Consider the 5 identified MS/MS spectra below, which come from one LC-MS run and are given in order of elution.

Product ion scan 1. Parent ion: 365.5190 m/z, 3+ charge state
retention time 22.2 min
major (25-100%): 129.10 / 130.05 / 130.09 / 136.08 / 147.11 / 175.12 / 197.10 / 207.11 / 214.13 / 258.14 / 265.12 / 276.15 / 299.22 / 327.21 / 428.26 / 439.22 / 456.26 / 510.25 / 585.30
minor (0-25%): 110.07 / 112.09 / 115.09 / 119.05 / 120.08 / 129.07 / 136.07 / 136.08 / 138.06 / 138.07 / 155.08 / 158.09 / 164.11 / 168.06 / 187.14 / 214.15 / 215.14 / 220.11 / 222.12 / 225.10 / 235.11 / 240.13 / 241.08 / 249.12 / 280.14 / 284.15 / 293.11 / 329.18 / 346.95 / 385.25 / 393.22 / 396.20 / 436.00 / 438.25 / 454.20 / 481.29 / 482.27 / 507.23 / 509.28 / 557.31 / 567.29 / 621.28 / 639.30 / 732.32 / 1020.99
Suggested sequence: GRLEEAYEK
How sure: firm
Modified residues: none
Chemical formula: C47H75N13O17
Intensity explained: 75%
Organism: Homo sapiens
Labelled peaks:
112.09: immonium R-NH3
129.10: y1-H2O
130.09: y1-NH3
136.08: immonium Y
147.11: y1
197.10: b2-NH3
207.11: int. AY-CO
214.13: b2
220.11: y3++
235.11: int. AY
258.14: y2-H2O
265.12: int. YE-CO
276.15: y2
284.15: b5-H2O++
293.11: int. YE
299.22: a3
327.21: b3
428.26: a4
438.25: b4-H2O
439.22: y3
456.26: b4
510.25: y4
557.31: a5
567.29: b5-H2O
585.30: b5
621.28: y5-H2O
639.30: y5

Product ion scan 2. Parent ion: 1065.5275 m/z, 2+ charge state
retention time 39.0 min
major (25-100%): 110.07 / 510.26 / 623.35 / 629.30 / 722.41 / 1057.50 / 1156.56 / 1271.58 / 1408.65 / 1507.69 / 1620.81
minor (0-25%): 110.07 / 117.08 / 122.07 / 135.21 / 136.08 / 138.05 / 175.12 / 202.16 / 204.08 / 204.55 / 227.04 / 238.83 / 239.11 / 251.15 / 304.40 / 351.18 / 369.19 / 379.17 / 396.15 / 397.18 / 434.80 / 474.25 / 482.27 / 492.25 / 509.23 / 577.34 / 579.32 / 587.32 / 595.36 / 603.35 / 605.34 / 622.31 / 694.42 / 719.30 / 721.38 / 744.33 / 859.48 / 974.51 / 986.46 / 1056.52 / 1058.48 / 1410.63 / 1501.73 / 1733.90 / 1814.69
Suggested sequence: GTTHLLVHDVALEDAGYYR
How sure: firm
Modified residues: none
Chemical formula: C95H144N26O30
Intensity explained: 80%
Organism: Homo sapiens
Labelled peaks:
110.07: immonium H
136.08: immonium Y
175.12: y1
239.11: int. TH
251.15: int. HL
369.19: a4
379.17: b4-H2O
397.18: b4
482.27: a5
492.25: b5-H2O
510.26: b5
595.36: a6
605.34: b6-H2O
623.35: b6
629.30: y5
694.42: a7
722.41: b7
744.33: y6
859.48: b8
974.51: b9
986.46: y8
1056.52: prec-H2O++
1057.50: y9
1156.56: y10
1271.58: y11
1408.65: y12
1507.69: y13
1620.81: y14
1733.90: y15

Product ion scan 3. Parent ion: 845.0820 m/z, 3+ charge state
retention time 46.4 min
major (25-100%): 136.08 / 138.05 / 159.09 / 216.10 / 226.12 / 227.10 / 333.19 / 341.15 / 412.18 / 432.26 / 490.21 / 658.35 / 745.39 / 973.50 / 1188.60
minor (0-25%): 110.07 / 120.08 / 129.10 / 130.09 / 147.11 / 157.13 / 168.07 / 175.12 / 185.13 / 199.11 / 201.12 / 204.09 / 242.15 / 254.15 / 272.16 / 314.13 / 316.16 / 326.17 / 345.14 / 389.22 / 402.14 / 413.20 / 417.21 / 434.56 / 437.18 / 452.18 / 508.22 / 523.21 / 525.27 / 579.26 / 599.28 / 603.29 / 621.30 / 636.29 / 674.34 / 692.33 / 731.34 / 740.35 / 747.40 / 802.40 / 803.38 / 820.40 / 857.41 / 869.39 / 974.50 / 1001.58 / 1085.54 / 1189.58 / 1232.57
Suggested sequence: LASYWAQPQDALSQEVSPEVWK at M+1
How sure: good
Modified residues: none
Chemical formula: C116H170N28O36
Intensity explained: 68%
Organism: Homo sapiens
Labelled peaks:
129.10: y1-H2O
130.09: y1-NH3
136.08: immonium Y
147.11: y1
157.13: a2
159.09: immonium W
185.13: b2
199.11: int. PE-CO
201.12: int. LS
216.10: int. SQ
226.12: int. QP
227.10: int. PE
254.15: b3-H2O
272.16: b3
314.13: int. SPE
316.16: y2-NH3
326.17: int. PEV
333.19: y2
341.15: int. PQD
345.14: int. SQE
412.18: int. PQDA
417.21: b4-H2O
432.26: y3
437.18: int. SYW
508.22: int. ASYW
525.27: int. PQDAL
603.29: b5-H2O
621.30: b5
658.35: y5
692.33: b6
745.39: y6
820.40: b7
973.50: y8
1188.60: y10

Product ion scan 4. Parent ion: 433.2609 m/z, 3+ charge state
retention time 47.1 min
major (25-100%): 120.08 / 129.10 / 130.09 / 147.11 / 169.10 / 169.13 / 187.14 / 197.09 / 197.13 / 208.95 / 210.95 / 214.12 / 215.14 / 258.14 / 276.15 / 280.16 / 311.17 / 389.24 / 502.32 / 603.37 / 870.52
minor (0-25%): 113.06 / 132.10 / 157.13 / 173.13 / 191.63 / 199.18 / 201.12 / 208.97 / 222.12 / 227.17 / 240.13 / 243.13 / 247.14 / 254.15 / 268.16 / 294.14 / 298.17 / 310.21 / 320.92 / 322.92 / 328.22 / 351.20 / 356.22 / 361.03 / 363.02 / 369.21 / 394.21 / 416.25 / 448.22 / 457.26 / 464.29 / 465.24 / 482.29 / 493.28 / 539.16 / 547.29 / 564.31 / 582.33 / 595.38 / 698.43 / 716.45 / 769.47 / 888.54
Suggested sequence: VNPVTALTLLEK
How sure: firm
Modified residues: none
Chemical formula: C59H104N14O18
Intensity explained: 71%
Organism: Homo sapiens
Labelled peaks:
129.10: y1-H2O
130.09: y1-NH3
147.11: y1
169.13: int. PV-CO
173.13: int. VT-CO
187.14: int. LT-CO
197.09: b2-NH3
197.13: int. PV
199.18: int. LL-CO
201.12: int. VT
214.12: b2
215.14: int. LT
227.17: int. LL
243.13: int. LE
258.14: y2-H2O
276.15: y2
280.16: int. PVT-H2O
294.14: b3-NH3
298.17: int. PVT
310.21: int. LTL-H2O
311.17: b3
328.22: int. LTL
356.22: int. LLE
369.21: int. PVTA
389.24: y3
457.26: int. TLLE
482.29: int. PVTAL
493.28: b5-H2O
502.32: y4
564.31: b6-H2O
582.33: b6
603.37: y5
716.45: y6
870.52: y8-H2O
888.54: y8

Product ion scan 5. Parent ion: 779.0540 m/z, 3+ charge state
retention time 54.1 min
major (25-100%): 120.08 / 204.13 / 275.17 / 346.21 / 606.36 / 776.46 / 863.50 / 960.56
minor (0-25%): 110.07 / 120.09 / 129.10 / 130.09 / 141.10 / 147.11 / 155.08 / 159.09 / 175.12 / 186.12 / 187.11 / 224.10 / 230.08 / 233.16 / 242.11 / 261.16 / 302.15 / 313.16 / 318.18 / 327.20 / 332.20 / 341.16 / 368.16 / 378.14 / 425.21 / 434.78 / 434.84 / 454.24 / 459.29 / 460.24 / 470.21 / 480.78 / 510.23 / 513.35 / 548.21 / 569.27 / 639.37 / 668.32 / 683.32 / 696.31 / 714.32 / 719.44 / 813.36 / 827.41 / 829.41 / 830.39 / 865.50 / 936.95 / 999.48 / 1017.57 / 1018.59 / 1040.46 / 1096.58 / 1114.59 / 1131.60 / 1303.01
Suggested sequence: EPFPGWIDNFNGPSGLFIAAGK at M+1
How sure: good
Modified residues: none
Chemical formula: C111H156N26O30
Intensity explained: 79%
Organism: Homo sapiens
Labelled peaks:
120.08: immonium F
129.10: y1-H2O
130.09: y1-NH3
147.11: y1
155.08: int. PG
159.09: immonium W
186.12: y2-H2O
187.11: y2-NH3
204.13: y2
224.10: int. GPS-H2O
230.08: int. DN
233.16: int. LF-CO
242.11: int. GPS
261.16: int. LF
275.17: y3
302.15: int. FPG
318.18: int. GLF
332.20: int. FIA
341.16: int. PGW
346.21: y4
454.24: int. PGWI
459.29: y5
480.78: y10++
510.23: b5-H2O
569.27: int. PGWID
606.36: y6
683.32: int. PGWIDN
696.31: b6-H2O
714.32: b6
719.44: y7
776.46: y8
827.41: b7
863.50: y9
960.56: y10
1017.57: y11
1114.59: y12-NH3

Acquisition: The sample originates from Homo sapiens. Digestion protease: trypsin. Frag. method: HCD.